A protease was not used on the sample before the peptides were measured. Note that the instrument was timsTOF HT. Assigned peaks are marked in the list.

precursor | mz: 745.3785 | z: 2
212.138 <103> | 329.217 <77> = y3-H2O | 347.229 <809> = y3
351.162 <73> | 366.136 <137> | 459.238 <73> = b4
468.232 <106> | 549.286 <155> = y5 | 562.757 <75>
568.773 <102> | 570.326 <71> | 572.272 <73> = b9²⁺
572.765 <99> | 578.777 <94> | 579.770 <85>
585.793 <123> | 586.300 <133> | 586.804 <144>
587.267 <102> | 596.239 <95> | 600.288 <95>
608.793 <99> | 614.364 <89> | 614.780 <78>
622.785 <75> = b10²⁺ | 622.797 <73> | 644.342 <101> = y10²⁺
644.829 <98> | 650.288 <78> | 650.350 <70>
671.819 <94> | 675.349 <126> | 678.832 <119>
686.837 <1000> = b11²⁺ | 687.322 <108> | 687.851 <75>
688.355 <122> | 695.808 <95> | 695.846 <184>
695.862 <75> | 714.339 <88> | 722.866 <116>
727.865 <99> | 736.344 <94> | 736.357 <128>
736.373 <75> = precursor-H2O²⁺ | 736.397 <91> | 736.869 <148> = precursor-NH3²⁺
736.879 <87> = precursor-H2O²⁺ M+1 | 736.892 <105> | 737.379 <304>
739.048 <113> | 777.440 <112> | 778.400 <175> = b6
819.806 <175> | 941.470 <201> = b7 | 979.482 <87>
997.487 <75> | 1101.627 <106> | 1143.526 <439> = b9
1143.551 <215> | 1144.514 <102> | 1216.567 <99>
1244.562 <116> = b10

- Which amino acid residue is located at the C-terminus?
  V, that is, valine.

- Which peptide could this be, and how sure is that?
  AMKQRYYSDTKV 99%

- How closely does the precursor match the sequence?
  Error +2.0 ppm vs. calculated m/z 745.3770.

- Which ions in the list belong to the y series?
  y3, y5 and y10.